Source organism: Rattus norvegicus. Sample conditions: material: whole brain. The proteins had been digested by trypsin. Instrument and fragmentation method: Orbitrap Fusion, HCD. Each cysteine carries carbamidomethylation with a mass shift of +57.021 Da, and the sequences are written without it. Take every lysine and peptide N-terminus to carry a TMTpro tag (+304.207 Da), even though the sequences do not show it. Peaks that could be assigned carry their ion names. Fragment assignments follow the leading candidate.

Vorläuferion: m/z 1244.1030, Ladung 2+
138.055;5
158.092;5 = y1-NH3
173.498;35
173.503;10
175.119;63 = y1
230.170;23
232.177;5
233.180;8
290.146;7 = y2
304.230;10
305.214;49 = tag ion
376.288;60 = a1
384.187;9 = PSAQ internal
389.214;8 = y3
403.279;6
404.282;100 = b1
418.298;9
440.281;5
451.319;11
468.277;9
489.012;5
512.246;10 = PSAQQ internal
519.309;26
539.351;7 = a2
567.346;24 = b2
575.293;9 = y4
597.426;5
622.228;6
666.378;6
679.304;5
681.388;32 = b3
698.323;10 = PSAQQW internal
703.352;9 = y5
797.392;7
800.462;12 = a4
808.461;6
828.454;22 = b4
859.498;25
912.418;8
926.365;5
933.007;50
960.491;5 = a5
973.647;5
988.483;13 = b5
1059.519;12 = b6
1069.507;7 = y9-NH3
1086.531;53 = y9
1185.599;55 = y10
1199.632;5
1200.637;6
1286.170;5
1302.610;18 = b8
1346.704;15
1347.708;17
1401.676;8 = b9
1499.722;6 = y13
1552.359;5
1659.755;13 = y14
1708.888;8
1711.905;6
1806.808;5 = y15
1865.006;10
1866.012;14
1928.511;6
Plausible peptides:
#1 VYNFCAQDVPSAQQWVDR (prob. 99%)
Modifications: only the fixed ones; Mass error: -2.4 ppm; Backbone bonds with an ion: 13 of 17; Precursor neutral mass: 2486.191 Da; Residues whose order the peaks leave open: Q7-D8, P10-Q13